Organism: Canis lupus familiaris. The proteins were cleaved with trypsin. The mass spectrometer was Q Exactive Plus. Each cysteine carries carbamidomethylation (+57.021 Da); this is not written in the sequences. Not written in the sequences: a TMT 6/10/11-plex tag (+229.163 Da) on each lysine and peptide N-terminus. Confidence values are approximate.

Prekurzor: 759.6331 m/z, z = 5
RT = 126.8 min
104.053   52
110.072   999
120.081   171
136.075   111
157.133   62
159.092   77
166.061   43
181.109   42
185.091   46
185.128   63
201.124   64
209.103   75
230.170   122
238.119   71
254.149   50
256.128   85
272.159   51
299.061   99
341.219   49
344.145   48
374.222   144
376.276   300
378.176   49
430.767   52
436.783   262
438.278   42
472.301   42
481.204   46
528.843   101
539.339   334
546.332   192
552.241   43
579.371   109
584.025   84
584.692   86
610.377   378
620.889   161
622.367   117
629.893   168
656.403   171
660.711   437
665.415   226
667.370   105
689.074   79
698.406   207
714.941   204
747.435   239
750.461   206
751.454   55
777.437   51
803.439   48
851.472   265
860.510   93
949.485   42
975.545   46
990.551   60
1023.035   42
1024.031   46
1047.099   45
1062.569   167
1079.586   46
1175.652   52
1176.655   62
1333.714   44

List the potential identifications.
KVADALTTAVAHLDDLPSALSALSDLHAYK
Confidence in the match: 99%
Close rivals: n/a

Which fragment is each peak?
110.072 imm(H), 136.075 imm(Y), 157.133 internal-AL-CO, 181.109 internal-AH-CO, 185.091 internal-PS, 185.128 internal-AL, 201.124 internal-LS, 209.103 internal-AH, 230.170 tag ion, 238.119 internal-PSA-H2O, 254.149 internal-TAV-H2O, 256.128 internal-PSA, 272.159 internal-TAV, 344.145 internal-LDD, 374.222 y_4++, 376.276 y_1, 430.767 y_5++, 436.783 b_4++, 472.301 b_5++, 481.204 internal-HLDD, 528.843 b_6++, 539.339 y_2, 546.332 b_12+++, 579.371 b_7++, 584.025 b_13+++, 610.377 y_3, 620.889 b_8-H2O++, 622.367 b_14+++, 629.893 b_8++, 656.403 b_9-H2O++, 660.711 b_15+++, 665.415 b_9++, 667.370 y_10++, 698.406 b_16+++, 714.941 b_10++, 747.435 y_4, 750.461 b_11++, 851.472 y_14++, 860.510 y_5, 975.545 y_6, 990.551 b_15++, 1023.035 y_17++, 1047.099 b_16++, 1062.569 y_7, 1079.586 y_18++, 1175.652 y_8, 1176.655 y_8 13C, 1333.714 y_10

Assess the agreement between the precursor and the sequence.
With a calculated m/z of 759.6320, the error comes to +1.5 ppm.